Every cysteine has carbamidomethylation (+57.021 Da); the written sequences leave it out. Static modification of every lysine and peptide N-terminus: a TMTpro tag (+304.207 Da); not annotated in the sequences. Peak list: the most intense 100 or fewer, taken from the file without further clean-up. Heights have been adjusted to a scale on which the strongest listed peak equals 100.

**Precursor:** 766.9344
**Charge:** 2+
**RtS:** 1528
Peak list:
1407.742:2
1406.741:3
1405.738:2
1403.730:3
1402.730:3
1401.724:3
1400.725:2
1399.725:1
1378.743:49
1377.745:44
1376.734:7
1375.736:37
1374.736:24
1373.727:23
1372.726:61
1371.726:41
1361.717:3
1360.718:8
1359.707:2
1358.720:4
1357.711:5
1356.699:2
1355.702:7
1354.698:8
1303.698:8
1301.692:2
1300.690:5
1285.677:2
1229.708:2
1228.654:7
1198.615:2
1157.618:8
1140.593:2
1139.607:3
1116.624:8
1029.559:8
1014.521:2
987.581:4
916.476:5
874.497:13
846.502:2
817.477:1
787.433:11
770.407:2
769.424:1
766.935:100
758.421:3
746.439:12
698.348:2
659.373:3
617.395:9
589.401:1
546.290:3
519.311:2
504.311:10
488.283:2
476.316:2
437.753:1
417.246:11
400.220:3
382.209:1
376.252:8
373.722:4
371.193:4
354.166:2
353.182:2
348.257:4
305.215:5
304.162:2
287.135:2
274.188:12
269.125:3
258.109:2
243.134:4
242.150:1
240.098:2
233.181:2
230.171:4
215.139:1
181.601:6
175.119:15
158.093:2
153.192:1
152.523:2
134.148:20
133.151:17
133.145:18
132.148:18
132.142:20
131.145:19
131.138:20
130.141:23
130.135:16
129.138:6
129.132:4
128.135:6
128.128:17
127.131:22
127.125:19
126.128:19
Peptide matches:
#1 AQLEQLELER (confidence 99%)
Molecular formula: C60[13C]7H114N16[15N]2O22
Mass error: +0.8 ppm
Explained intensity: 56%
Cleavages seen: 9 of 9
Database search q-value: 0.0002
Termini: one end was not made by the enzyme
Stretches of unproven order: none
Fragment assignments: 126.128 = reporter | 127.125 = reporter | 127.131 = reporter | 128.128 = reporter | 128.135 = reporter | 129.132 = reporter | 129.138 = reporter | 130.135 = reporter | 130.141 = reporter | 131.138 = reporter | 131.145 = reporter | 132.142 = reporter | 132.148 = reporter | 133.145 = reporter | 133.151 = reporter | 134.148 = reporter | 158.093 = y1-NH3 | 175.119 = y1 | 287.135 = y2-NH3 | 304.162 = y2 | 305.215 = tag ion | 348.257 = a1 | 353.182 = internal-QLE-H2O | 371.193 = internal-QLE | 376.252 = b1 | 400.220 = y3-NH3 | 417.246 = y3 | 476.316 = a2 | 504.311 = b2 | 546.290 = y4 | 589.401 = a3 | 617.395 = b3 | 659.373 = y5 | 746.439 = b4 | 758.421 = p-NH3++ | 766.935 = p++ | 769.424 = y6-H2O | 770.407 = y6-NH3 | 787.433 = y6 | 846.502 = a5 | 874.497 = b5 | 916.476 = y7 | 987.581 = b6 | 1029.559 = y8 | 1116.624 = b7 | 1139.607 = y9-H2O | 1140.593 = y9-NH3 | 1157.618 = y9 | 1229.708 = b8

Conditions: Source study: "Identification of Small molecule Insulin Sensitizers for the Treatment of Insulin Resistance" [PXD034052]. Derived from Mus musculus. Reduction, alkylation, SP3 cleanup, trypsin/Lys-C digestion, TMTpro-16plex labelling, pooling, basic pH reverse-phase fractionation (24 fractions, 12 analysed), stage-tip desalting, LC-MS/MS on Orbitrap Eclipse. The sample: multiplex: pooled TMTpro-16plex channels of mixed experimental conditions. Digested with trypsin. Fragmentation: HCD; instrument: Orbitrap Eclipse.